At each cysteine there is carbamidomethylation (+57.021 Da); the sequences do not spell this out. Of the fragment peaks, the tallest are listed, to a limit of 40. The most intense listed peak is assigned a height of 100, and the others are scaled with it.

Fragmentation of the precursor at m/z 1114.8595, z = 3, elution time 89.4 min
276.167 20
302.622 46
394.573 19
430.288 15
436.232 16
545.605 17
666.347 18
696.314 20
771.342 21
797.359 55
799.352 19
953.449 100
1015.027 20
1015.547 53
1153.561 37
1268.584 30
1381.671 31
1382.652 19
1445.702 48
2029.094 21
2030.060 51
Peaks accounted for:
  953.449 y8
  797.359 y6
  1153.561 y10
  1381.671 y12
  1268.584 y11
  696.314 y5
  436.232 y3
Top hit: EKM(+15.99)DLIDLDEDTIDAEVLDSLGVTMENFR, 90%
Chemical formula: C141H228N34O55S2
Calculated mass: 3341.5531 Da
Error: +1.1 ppm
Explained intensity: 43%
Bonds covered: 7 of 28
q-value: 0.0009
Taxon: Aspergillus brasiliensis
Measured neutral mass: 3341.557 Da

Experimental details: Organism(s): Aspergillus brasiliensis CBS 101740. Conditions of this sample: strain: CBS 101740; material: conidia; treatment: untreated control; dose: 0 J/cm2. Peptides were produced with trypsin as the protease. Acquired on Q Exactive HF.